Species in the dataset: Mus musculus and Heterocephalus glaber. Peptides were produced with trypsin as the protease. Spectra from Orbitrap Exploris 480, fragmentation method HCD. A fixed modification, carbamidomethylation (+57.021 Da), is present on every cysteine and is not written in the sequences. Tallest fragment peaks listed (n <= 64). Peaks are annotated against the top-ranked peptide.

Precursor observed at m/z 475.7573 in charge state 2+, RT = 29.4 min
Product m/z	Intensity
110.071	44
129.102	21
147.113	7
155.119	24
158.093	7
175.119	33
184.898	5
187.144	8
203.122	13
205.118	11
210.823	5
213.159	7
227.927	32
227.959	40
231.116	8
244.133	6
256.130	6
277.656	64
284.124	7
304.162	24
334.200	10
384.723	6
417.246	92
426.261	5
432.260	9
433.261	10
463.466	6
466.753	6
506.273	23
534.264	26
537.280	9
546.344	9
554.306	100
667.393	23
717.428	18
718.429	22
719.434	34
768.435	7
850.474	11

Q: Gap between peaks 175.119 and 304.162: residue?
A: A gap of 129.043 fits glutamate (E), residue mass 129.043.

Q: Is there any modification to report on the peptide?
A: Yes. Modification(s): cyclisation to pyroglutamate on the N-terminus.

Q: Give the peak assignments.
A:
- 175.12: y(1) +R
- 304.16: y(2) +E
- 417.25: y(3) +L
- 554.31: y(4) +H
- 277.66: y(4)++
- 667.39: y(5) +L
- 334.20: y(5)++
- 768.44: y(6) +T
- 384.72: y(6)++
- 284.12: b(3) +(pyro)-QAT
- 534.26: b(5) +LH
- 158.09: y(1)-NH3
- 537.28: y(4)-NH3
- 256.13: a(3)
- 506.27: a(5)
- 466.75: parent-H2O++
- 110.07: imm H

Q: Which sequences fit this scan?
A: (pyro)-QATLHLER, 99%